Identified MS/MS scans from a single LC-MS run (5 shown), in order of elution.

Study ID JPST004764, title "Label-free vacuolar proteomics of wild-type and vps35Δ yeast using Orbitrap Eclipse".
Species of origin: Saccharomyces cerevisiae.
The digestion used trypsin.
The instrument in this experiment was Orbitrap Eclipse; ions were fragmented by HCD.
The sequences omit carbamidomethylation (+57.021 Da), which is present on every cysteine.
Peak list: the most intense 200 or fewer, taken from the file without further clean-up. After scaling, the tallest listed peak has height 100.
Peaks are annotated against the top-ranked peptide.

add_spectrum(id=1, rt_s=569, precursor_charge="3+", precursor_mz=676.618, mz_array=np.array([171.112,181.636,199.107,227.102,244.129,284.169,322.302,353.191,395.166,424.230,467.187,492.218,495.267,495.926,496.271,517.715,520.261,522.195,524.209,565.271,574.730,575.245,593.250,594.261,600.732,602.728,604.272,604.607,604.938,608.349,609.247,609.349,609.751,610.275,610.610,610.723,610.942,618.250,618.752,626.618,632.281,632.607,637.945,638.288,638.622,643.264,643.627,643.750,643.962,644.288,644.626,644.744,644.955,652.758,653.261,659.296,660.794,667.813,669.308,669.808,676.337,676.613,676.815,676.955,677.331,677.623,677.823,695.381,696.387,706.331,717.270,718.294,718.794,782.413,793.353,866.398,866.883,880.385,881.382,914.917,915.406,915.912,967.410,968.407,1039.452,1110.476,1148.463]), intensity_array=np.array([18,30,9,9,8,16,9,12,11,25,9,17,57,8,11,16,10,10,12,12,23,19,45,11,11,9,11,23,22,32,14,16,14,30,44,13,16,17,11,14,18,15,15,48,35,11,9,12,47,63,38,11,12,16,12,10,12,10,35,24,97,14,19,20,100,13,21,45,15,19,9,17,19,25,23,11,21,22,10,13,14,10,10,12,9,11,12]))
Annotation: y5-H3PO4 (495.267), p-H3PO4^3 (643.962), y7-H3PO4 (695.381), y5 (593.250), y13-H3PO4^2 (669.308), y6-H3PO4 (608.349), y8-H3PO4 (782.413), y4-H3PO4 (424.230), y13-H3PO4^2 iso1 (669.808), y7 (793.353), b10^2 (574.730), y8 (880.385), y5-H2O (575.245), b13^2 iso1 (718.794), y6 (706.331), a2 (171.112), PEQH internal (492.218), b11^2 (618.250), b13^2 (718.294), b12-H2O^2 (652.758), y2 (284.169), b9^2 (517.715), y6-H3PO4 iso1 (609.349), y7-H3PO4 iso1 (696.387), b11-H2O^2 (609.247), b11-H2O^2 iso1 (609.751), y17-H3PO4^2 (914.917), y3-H3PO4 (353.191), b12-H2O^2 iso1 (653.261), b10 (1148.463), EQH internal (395.166), b11^2 iso1 (618.752), y5-H3PO4 iso1 (496.271), y16-H3PO4^2 (866.398), y8 iso1 (881.382), b2 (199.107), PE internal (227.102)
Peptide call: TPEQHPNDDNSSLAAS[+79.9663]HK
Assignment confidence: highly likely, 85%
Explained intensity: 43%
Protein's organism: Saccharomyces cerevisiae
Residues the ladder does not order: T1-P2, E3-D9, A14-S16, H17-K18

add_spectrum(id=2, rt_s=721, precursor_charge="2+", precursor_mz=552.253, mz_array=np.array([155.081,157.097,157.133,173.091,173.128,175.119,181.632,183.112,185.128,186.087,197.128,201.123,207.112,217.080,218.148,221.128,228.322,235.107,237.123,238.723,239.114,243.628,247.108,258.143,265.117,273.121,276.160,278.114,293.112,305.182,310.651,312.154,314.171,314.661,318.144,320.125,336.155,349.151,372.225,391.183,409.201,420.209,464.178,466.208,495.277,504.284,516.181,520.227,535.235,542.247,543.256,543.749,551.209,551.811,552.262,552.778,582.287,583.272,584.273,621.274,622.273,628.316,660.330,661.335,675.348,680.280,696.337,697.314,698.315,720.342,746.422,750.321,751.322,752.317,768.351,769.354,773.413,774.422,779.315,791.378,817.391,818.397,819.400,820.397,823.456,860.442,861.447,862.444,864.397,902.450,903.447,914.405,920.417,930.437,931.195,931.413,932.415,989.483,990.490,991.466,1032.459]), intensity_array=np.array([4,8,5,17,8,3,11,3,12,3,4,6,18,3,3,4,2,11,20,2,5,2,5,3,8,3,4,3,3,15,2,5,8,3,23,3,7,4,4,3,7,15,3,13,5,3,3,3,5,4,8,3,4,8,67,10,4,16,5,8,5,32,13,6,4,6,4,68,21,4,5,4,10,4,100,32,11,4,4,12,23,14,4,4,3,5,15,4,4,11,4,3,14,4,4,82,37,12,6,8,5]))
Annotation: y7 (768.351), y8 (931.413), y6 (697.314), y8 iso1 (932.415), y7 iso1 (769.354), b3-H2O (318.144), y6 iso1 (698.315), TY-CO internal (237.123), YA-CO internal (207.112), b2 (173.091), y5 (583.272), y4 (420.209), y3 (305.182), y8^2 (466.208), YA internal (235.107), y7-NH3 (751.322), TY internal (265.117), b3 (336.155), y6-NH3 (680.280), y2-NH3 (201.123), TY-H2O internal (247.108), y5 iso1 (584.273), y9 (1032.459), YAN internal (349.151), b2-H2O (155.081), NY internal (278.114), ANYN[+0.9840] internal (464.178), AN internal (186.087), y2 (218.148)
Peptide call: ATYANYN[+0.9840]SAK
Assignment confidence: almost certain, 99%
Explained intensity: 52%
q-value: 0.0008
Protein's organism: Saccharomyces cerevisiae
Residues the ladder does not order: A9-K10

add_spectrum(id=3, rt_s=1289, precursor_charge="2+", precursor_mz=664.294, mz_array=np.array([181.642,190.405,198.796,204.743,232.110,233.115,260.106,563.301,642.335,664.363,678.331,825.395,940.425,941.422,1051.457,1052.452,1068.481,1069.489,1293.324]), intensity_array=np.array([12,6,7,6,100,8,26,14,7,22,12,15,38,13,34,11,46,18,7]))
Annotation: a2 (232.110), y9 (1068.481), y8 (940.425), y9-NH3 (1051.457), b2 (260.106), y9 iso1 (1069.489), y7 (825.395), y5 (563.301), y8 iso1 (941.422), y6 (678.331), y9-NH3 iso1 (1052.452), a2 iso1 (233.115)
Peptide call: CVQDFDSETVK
Assignment confidence: almost certain, 99%
Explained intensity: 83%
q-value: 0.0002
Protein's organism: Saccharomyces cerevisiae
Residues the ladder does not order: C1-V2, S7-K11

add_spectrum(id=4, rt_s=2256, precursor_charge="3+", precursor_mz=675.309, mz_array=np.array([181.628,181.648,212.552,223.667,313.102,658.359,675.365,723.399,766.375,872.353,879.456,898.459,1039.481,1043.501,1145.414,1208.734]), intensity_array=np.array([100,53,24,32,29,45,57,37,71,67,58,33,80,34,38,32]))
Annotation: y8 (1039.481), y6 (766.375), b7 (872.353), y7 (879.456)
Peptide call: EHNSFEQICINYVNEK
Assignment confidence: highly likely, 90%
Explained intensity: 35%
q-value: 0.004
Residues the ladder does not order: E1-Q7, N11-K16

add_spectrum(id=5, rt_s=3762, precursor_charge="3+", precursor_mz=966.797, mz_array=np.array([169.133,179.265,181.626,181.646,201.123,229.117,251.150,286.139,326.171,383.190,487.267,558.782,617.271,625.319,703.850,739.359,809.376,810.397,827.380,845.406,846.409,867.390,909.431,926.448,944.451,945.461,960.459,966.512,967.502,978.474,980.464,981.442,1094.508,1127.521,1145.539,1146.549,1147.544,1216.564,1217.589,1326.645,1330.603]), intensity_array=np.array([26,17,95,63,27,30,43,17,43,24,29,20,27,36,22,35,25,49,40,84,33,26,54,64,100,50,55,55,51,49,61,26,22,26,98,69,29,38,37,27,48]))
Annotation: b9 (944.451), y11 (1145.539), y11 iso1 (1146.549), b9-H2O (926.448), y9 (960.459), b9 iso1 (945.461), y13 (1330.603), PVE internal (326.171), LH internal (251.150), b8-H2O (827.380), y12 (1216.564), PVEGLE internal (625.319), b2 (229.117), y4 (487.267), y11 iso2 (1147.544), b6 (617.271), a2 (201.123), b13 (1326.645), y11-H2O (1127.521), PVEG internal (383.190), b3 (286.139)
Peptide call: VEGTTELDVPVEGLENAGQDGGMLHLAF
Assignment confidence: highly likely, 90%
Explained intensity: 52%
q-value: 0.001
Protein's organism: Saccharomyces cerevisiae
Residues the ladder does not order: V1-E2, T4-E6, L7-V9, P10-G13, L14-E15, G18-Q19, D20-L24, H25-F28